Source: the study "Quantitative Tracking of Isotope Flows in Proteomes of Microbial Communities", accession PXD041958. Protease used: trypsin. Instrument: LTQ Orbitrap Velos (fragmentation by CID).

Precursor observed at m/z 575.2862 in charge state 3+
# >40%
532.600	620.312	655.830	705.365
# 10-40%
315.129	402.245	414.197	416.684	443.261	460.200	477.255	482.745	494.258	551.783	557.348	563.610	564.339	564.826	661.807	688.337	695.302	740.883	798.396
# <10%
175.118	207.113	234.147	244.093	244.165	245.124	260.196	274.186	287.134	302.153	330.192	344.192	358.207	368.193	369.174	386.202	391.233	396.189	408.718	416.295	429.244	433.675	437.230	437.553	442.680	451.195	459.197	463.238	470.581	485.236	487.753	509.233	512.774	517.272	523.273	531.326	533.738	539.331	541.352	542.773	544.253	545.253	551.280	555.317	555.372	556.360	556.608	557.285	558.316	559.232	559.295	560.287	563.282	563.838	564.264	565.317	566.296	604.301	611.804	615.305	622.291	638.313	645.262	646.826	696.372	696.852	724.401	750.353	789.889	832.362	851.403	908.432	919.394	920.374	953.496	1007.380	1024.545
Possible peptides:
* GADAVAHGATGKGNDQVR | firm
Modifications: none
Chemical formula: C69H114N26O26
Calculated monoisotopic mass: 1722.8398 Da
Mass error: -1.7 ppm
Explained intensity: 56%
Bonds covered: 15 of 17
Peaks accounted for: y(1) 175.118; b(3) 244.093; y(2) 274.186; a(4) 287.134; b(4) 315.129; int TGKG 344.192; int ATGK 358.207; a(5) 386.202; b(5)-H2O 396.189; y(3) 402.245; y(7)^2 408.718; b(5) 414.197; y(8)^2 437.230; b(6) 485.236; y(9)^2 487.753; y(15)^3 494.258; y(4) 517.272; y(10)^2 523.273; y(16)^3 532.600; y(11)-H2O^2 542.773; y(11)^2 551.783; y(12)-NH3^2 611.804; y(12)^2 620.312; b(7) 622.291; y(13)-H2O^2 646.826; y(13)^2 655.830; b(15)^2 661.807; y(6) 688.337; y(14)-NH3^2 696.852; y(14)^2 705.365; y(15)^2 740.883; b(9) 750.353; y(16)-NH3^2 789.889; y(16)^2 798.396; b(10) 851.403